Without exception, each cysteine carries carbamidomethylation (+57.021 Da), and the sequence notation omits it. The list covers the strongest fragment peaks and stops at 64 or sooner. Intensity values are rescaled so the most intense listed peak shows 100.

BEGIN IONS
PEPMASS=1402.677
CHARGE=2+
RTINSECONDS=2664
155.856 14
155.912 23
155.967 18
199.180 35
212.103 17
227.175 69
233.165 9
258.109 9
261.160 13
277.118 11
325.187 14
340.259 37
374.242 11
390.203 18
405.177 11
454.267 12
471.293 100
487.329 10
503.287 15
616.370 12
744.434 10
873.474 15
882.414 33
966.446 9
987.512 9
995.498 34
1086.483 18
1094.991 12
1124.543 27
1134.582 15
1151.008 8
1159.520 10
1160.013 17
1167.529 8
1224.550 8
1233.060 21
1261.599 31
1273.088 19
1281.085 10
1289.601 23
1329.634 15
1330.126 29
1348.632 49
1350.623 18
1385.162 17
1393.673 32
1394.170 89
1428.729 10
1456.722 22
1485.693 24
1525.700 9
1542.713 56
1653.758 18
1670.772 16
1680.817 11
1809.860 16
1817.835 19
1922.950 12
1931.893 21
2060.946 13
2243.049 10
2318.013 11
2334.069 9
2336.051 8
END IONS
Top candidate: IIIFEQENFQGHSHELN(-nh3)GPCPNLK (70%)
Matched peaks: 471.29 y4; 1394.17 p-NH3^2; 227.18 b2; 1542.71 y14; 1348.63 y12; 340.26 b3; 199.18 a2; 995.50 y9; 882.41 y8; 1393.67 p-H2O^2; 1261.60 y11; 1330.13 b23^2 iso1; 1124.54 y10; 1485.69 y13; 1289.60 y22^2; 1456.72 b12; 1931.89 y17; 1233.06 y21^2; 1273.09 b22^2; 1817.84 y16; 1653.76 y15-NH3; 390.20 int IFE; 1086.48 y19-NH3^2; 212.10 int PN; 1160.01 y20^2 iso1; 1809.86 b15; 1670.77 y15; 1134.58 b9; 1329.63 b23^2; 503.29 int IIFE; 873.47 b7; 325.19 int PNL; 261.16 int IF; 2060.95 y18; 1922.95 b16; 616.37 b5; 1094.99 y19^2; 454.27 y4-NH3; 277.12 int FE; 1680.82 b14; 405.18 int FEQ; 2318.01 y20; 374.24 y3; 1159.52 y20^2; 1428.73 a12; 744.43 b6; 1281.09 y22-NH3^2; 487.33 b4; 966.45 y17^2; 987.51 b8; 233.17 int IF-CO; 1525.70 y14-NH3; 258.11 int EQ; 2334.07 b20; 1224.55 y21-NH3^2; 1151.01 y20-NH3^2; 1167.53 b20^2

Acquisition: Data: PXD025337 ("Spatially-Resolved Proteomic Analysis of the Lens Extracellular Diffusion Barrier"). Organism: Bos taurus. Recorded for this sample: material: lens cortex (laser capture microdissected). Digestion: trypsin. Fragment spectra were generated by HCD and measured on Q Exactive Plus.